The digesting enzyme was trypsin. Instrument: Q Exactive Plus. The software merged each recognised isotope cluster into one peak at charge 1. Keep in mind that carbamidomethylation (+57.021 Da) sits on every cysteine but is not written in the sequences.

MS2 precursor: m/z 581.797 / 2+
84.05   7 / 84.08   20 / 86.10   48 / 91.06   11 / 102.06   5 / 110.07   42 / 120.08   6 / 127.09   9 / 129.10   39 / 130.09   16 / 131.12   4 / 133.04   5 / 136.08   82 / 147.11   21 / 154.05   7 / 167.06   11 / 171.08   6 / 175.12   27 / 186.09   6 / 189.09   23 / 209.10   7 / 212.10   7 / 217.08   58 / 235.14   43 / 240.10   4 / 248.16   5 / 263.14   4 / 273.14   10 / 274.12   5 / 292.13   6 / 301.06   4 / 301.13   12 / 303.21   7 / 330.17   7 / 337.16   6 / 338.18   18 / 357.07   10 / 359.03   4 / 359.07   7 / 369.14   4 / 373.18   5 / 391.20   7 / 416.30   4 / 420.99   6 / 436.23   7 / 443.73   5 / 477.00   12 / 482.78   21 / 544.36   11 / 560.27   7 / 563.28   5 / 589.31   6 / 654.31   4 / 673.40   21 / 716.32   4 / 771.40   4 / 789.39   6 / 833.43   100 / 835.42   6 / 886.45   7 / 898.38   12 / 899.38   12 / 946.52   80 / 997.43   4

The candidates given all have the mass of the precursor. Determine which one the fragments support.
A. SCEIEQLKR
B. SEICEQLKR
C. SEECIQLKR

B. b and y ions matched to peaks: 5 for A, 9 for B and 6 for C.

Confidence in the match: 99%
Labelled peaks: [(84.05, "imm E-H2O"), (84.08, "imm K-NH3"), (86.10, "imm L/I"), (102.06, "imm E"), (133.04, "imm C(cam)"), (175.12, "y1"), (189.09, "a2"), (217.08, "b2"), (303.21, "y2"), (330.17, "b3"), (416.30, "y3"), (544.36, "y4"), (673.40, "y5"), (833.43, "y6"), (946.52, "y7")]